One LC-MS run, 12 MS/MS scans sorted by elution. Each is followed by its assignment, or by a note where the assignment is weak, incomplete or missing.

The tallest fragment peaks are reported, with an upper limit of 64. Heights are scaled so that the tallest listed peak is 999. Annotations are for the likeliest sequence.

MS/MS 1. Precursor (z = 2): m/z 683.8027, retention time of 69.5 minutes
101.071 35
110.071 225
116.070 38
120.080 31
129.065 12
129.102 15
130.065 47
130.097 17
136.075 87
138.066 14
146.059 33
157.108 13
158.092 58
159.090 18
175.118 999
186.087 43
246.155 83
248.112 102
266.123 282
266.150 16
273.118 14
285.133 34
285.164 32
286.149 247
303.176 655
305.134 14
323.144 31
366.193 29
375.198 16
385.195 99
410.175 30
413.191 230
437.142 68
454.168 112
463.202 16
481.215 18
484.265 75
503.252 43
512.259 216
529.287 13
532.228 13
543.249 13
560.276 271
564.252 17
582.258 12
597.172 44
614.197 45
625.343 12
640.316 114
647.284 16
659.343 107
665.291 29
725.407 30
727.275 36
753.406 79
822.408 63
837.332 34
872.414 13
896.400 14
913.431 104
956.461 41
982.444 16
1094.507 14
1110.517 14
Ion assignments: 175.118 = y1, 303.176 = y2, 454.168 = y3, 614.197 = y4, 129.065 = b2, 266.123 = b3, 413.191 = b4, 512.259 = b5, 640.316 = b6, 753.406 = b7, 913.431 = b8, 157.108 = y1-H2O, 158.092 = y1-NH3, 285.164 = y2-H2O, 286.149 = y2-NH3, 437.142 = y3-NH3, 597.172 = y4-NH3, 248.112 = b3-H2O, 896.400 = b8-NH3, 101.071 = a2, 385.195 = a4, 484.265 = a5, 725.407 = a7, 285.133 = int HF, 375.198 = int FVQ, 110.071 = imm H, 120.080 = imm F
What it could be: {"GAHFVQLC[+57.0215]C[+47.9847]QR": "fairly confident"}
Theoretical neutral mass: 1365.5918 Da
Backbone bonds with an ion: 9 of 10
Protein: Methylcrotonoyl-CoA carboxylase beta chain, mitochondrial (Mccc2, Q3ULD5)
Residues: 384-394
Protein's organism: Mus musculus
Residues the ladder does not order: G1-A2

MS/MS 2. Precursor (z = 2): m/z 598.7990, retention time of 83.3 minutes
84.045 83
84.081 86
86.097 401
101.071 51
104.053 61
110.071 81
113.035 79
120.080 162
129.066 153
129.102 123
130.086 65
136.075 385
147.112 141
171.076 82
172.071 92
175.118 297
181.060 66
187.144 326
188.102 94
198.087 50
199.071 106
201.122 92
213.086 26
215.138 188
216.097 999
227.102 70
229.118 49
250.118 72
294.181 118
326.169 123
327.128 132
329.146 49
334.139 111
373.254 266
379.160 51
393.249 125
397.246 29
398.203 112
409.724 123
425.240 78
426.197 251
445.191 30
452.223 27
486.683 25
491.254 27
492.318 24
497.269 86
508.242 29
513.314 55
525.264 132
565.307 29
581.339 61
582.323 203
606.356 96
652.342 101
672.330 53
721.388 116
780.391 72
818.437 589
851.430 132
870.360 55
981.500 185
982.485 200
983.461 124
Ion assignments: 147.112 = y1, 294.181 = y2, 393.249 = y3, 492.318 = y4, 606.356 = y5, 721.388 = y6, 818.437 = y7, 409.724 = y7(2+), 981.500 = y8, 491.254 = y8(2+), 216.097 = b2, 379.160 = b3, 129.102 = y1-H2O, 130.086 = y1-NH3, 198.087 = b2-H2O, 199.071 = b2-NH3, 188.102 = a2, 213.086 = int PD, 327.128 = int PDN, 329.146 = int DNV, 426.197 = int PDNV, 525.264 = int PDNVV, 672.330 = int PDNVVF, 84.081 = imm K-NH3, 120.080 = imm F, 136.075 = imm Y
What it could be: {"TNYPDNVVFK": "confident"}
Theoretical neutral mass: 1195.5873 Da
Backbone bonds with an ion: 8 of 9
Residues the ladder does not order: T1-N2

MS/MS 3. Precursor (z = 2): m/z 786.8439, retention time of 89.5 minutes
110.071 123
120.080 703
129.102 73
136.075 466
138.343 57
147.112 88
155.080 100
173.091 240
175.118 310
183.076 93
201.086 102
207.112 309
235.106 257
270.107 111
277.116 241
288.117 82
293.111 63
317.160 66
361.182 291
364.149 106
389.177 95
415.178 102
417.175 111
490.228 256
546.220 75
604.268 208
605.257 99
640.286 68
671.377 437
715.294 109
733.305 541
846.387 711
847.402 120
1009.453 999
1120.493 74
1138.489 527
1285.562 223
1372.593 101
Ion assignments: 175.118 = y1, 361.182 = y3, 490.228 = y4, 604.268 = y5, 733.305 = y6, 846.387 = y7, 1009.453 = y8, 1138.489 = y9, 1285.562 = y10, 1372.593 = y11, 201.086 = b2, 288.117 = b3, 715.294 = y6-H2O, 1120.493 = y9-H2O, 183.076 = b2-H2O, 270.107 = b3-H2O, 417.175 = b4-H2O, 546.220 = b5-H2O, 173.091 = a2, 207.112 = int SF-CO, 235.106 = int SF, 277.116 = int FE, 293.111 = int EY, 364.149 = int SFE, 120.080 = imm F, 136.075 = imm Y
What it could be: {"EASFEYLQ[+0.9840]NEGER": "leaning", "EASFEYLQN[+0.9840]EGER": "doubtful"}
Localization is not certain.

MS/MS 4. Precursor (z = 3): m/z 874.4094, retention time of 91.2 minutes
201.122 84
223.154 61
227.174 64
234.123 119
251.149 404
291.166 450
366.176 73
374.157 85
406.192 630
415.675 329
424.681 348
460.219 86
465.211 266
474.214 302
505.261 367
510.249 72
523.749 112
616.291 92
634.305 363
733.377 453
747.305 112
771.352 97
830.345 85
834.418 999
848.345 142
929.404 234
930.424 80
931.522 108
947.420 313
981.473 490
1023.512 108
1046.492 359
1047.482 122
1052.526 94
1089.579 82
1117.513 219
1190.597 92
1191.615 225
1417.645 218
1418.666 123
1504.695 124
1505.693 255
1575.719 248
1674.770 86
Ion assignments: 291.166 = y3, 406.192 = y4, 505.261 = y5, 634.305 = y6, 733.377 = y7, 834.418 = y8, 981.473 = y9, 1052.526 = y10, 1417.645 = y14, 1504.695 = y15, 1575.719 = y16, 1674.770 = y17, 251.149 = b2, 366.176 = b3, 747.305 = b6, 374.157 = b6(2+), 848.345 = b7, 424.681 = b7(2+), 947.420 = b8, 474.214 = b8(2+), 1046.492 = b9, 523.749 = b9(2+), 1117.513 = b10, 616.291 = y6-H2O, 830.345 = b7-H2O, 415.675 = b7-H2O(2+), 929.404 = b8-H2O, 465.211 = b8-H2O(2+), 223.154 = a2, 201.122 = int TV
What it could be: {"LHDEDHTVVASN[-17.0265]NGPAFTVEVDGSK": "doubtful", "LHDEDHTVVASNN[-17.0265]GPAFTVEVDGSK": "doubtful"}
Localization is not certain.

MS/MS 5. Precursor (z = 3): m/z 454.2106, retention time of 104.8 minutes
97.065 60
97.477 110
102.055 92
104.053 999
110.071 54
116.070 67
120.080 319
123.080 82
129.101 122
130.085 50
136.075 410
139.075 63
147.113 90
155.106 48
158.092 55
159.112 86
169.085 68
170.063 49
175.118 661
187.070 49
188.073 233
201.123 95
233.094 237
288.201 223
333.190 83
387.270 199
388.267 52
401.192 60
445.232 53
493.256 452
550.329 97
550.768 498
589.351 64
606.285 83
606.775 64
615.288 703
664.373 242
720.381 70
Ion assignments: 175.118 = y1, 288.201 = y2, 387.270 = y3, 550.329 = y4, 664.373 = y5, 401.192 = y6(2+), 493.256 = y8(2+), 550.768 = y9(2+), 615.288 = y10(2+), 158.092 = y1-NH3, 606.285 = y10-H2O(2+), 606.775 = y10-NH3(2+), 233.094 = a2, 187.070 = int DA, 102.055 = imm E, 104.053 = imm M, 136.075 = imm Y
What it could be: {"MEDALDNYVIR + a sodium ion in place of a proton (+21.982 Da) (site open)": "fairly confident"}
Protein: Propionyl-CoA carboxylase alpha chain, mitochondrial (Pcca, Q91ZA3)
Residues: 462-472
Protein's organism: Mus musculus

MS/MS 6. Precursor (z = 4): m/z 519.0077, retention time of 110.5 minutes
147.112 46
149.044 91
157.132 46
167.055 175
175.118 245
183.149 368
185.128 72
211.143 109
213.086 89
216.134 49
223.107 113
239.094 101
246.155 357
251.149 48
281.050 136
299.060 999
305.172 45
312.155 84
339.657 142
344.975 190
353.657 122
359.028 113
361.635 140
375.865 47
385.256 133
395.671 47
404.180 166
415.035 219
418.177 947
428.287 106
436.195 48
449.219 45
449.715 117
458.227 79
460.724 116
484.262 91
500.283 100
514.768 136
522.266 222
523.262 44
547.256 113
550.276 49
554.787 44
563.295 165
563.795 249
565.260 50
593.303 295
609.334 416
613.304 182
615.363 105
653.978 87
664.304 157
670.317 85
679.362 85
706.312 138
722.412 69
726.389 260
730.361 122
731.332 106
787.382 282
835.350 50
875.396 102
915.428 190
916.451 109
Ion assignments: 175.118 = y1, 246.155 = y2, 522.266 = y4, 593.303 = y5, 730.361 = y6, 787.382 = y7, 458.227 = y8(2+), 514.768 = y9(2+), 563.295 = y10(2+), 375.865 = y10(3+), 875.396 = y15(2+), 653.978 = y17(3+), 211.143 = b2, 706.312 = b6, 835.350 = b7, 449.219 = y8-H2O(2+), 449.715 = y8-NH3(2+), 554.787 = y10-NH3(2+), 183.149 = a2
What it could be: {"IPLSQEEIPLQGHAFEAR, carrying a calcium ion in place of two protons (+37.947 Da) at an undetermined site": "fairly confident"}
Protein: Methylcrotonoyl-CoA carboxylase subunit alpha, mitochondrial (Mccc1, Q99MR8)
Residues: 364-381
Protein's organism: Mus musculus

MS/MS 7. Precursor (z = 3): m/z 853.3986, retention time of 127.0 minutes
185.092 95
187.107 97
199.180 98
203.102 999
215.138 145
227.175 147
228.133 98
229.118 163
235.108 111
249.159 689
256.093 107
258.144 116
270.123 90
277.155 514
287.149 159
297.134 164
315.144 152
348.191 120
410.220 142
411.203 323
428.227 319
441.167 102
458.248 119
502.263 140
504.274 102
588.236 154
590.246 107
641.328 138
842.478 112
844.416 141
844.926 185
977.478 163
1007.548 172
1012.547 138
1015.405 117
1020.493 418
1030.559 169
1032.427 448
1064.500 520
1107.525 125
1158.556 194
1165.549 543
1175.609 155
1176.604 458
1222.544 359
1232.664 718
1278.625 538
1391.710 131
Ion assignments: 203.102 = y2, 504.274 = y5, 641.328 = y6, 1007.548 = y10, 1232.664 = y13, 277.155 = b2, 348.191 = b3, 1032.427 = b9, 185.092 = y2-H2O, 1015.405 = b9-NH3, 249.159 = a2
What it could be: {"IYAEDPDNNFM[+15.9949]PGAGPLVHLSTPS": "fairly confident"}
Theoretical neutral mass: 2557.1795 Da
Backbone bonds with an ion: 8 of 23
Protein: Methylcrotonoyl-CoA carboxylase subunit alpha, mitochondrial (Mccc1, Q99MR8)
Residues: 382-405
Protein's organism: Mus musculus
Residues the ladder does not order: I1-Y2, E4-N9, F10-M11, P12-A14, G15-V18, L20-T22, P23-S24

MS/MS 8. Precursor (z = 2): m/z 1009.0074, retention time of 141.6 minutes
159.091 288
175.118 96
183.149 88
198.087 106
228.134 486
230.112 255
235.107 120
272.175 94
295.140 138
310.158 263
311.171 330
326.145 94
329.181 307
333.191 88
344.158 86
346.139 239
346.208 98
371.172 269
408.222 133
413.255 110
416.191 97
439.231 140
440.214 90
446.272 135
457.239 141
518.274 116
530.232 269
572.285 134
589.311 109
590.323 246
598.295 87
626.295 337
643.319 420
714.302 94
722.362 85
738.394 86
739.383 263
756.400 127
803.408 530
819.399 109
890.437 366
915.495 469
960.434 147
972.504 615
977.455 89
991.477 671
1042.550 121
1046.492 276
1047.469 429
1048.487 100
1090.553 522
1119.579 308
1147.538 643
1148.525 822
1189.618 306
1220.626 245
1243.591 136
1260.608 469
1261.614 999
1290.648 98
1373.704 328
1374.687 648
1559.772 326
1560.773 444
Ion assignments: no assignments
What it could be: unassigned

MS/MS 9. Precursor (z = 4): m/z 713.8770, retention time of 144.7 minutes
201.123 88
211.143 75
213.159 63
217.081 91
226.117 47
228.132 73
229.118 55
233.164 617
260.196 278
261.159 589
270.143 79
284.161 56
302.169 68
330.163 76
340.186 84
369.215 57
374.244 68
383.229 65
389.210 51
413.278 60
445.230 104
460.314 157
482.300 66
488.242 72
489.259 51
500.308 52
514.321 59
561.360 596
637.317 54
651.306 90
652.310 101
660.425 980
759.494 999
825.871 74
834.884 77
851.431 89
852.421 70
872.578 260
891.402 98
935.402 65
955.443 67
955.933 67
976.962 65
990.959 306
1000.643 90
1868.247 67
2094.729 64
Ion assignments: 260.196 = y2, 460.314 = y4, 561.360 = y5, 660.425 = y6, 759.494 = y7, 872.578 = y8, 1000.643 = y10, 261.159 = b2, 374.244 = b3, 488.242 = b8(2+), 891.402 = b15(2+), 955.443 = b17(2+), 990.959 = b18(2+), 233.164 = a2, 201.123 = int VT, 213.159 = int IV, 228.132 = int LN, 284.161 = int TSL-H2O, 302.169 = int TSL, 413.278 = int IVVT
What it could be: {"LFLNEDDKPHNPM[+15.9949]VN[+0.9840]AGAIVVTSLIK": "doubtful", "LFLNEDDKPHN[+0.9840]PM[+15.9949]VNAGAIVVTSLIK": "doubtful", "LFLN[+0.9840]EDDKPHNPM[+15.9949]VNAGAIVVTSLIK": "doubtful"}
Localization is not certain.
Protein: Glutaminase kidney isoform, mitochondrial (Gls, D3Z7P3)
Residues: 326-351
Protein's organism: Mus musculus

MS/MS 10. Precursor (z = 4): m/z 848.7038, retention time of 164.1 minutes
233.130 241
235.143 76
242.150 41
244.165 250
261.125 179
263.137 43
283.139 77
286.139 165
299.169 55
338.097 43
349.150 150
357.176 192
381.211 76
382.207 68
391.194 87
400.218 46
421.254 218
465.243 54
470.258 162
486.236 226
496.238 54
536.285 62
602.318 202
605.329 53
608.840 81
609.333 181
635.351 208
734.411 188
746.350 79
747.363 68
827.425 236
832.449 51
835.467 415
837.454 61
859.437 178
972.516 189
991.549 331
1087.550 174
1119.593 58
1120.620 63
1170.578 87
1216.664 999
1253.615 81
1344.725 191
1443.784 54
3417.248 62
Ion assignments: 421.254 = y3, 536.285 = y4, 635.351 = y5, 734.411 = y6, 835.467 = y7, 991.549 = y9, 1216.664 = y11, 608.840 = y11(2+), 1344.725 = y12, 1443.784 = y13, 261.125 = b2, 486.236 = b4, 746.350 = b6, 859.437 = b7, 972.516 = b8, 1087.550 = b9, 1253.615 = b11-H2O, 233.130 = a2, 235.143 = int YV-CO, 263.137 = int YV, 283.139 = int PQG, 299.169 = int LGQ, 349.150 = int GQY, 382.207 = int PQGV, 391.194 = int QYV, 400.218 = int TLGQ, 602.318 = int PYLLD
What it could be: {"M[+15.9949]LPQPYLLDPSITLGQYVQPQGVTVVDFVR as its M+2 isotope": "confident"}
Theoretical neutral mass: 3388.7741 Da
Backbone bonds with an ion: 15 of 29
Protein: Elongation factor Ts, mitochondrial (Tsfm, Q9CZR8)
Residues: 282-311
Protein's organism: Mus musculus
Residues the ladder does not order: M1-L2, P3-Q4, P5-Y6, P10-Y17, P20-Q21, G22-V23, F28-R30

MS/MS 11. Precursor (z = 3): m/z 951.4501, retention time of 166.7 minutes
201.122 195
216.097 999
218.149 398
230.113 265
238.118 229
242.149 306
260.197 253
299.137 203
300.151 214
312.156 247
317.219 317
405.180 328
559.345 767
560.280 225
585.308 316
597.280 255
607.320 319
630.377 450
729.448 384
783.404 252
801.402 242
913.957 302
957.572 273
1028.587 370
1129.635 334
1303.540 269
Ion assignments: no assignments
What it could be: none found

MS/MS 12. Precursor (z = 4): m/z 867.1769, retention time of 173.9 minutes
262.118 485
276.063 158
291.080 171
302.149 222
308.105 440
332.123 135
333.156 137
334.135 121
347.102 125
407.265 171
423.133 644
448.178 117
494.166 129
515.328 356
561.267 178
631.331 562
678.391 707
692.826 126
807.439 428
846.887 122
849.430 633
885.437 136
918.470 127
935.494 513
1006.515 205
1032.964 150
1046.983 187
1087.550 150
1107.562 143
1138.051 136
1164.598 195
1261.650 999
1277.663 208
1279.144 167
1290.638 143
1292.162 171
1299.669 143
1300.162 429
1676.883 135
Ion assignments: 515.328 = y5, 678.391 = y6, 807.439 = y7, 935.494 = y8, 1006.515 = y9, 1107.562 = y10, 1164.598 = y11, 1261.650 = y12, 631.331 = y12(2+), 1138.051 = y21(2+), 1299.669 = y24(2+), 308.105 = b2, 423.133 = b3, 494.166 = b4, 918.470 = y8-NH3, 1290.638 = y24-H2O(2+), 262.118 = int FN, 276.063 = int C[+57.0215]D, 302.149 = int PGF, 333.156 = int AFN, 347.102 = int C[+57.0215]DA, 448.178 = int DAFN, 1300.162 = y24(2+) M+1
What it could be: {"FC[+57.0215]DAFNIPLITFVDVPGFLPGTAQEYGGIIR + a calcium ion in place of two protons (+37.947 Da) (site open)": "tentative"}

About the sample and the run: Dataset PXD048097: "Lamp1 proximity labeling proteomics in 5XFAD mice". The biological source of the sample is Mus musculus. Digestion enzyme: trypsin. Fragment spectra were generated by HCD and measured on Q Exactive.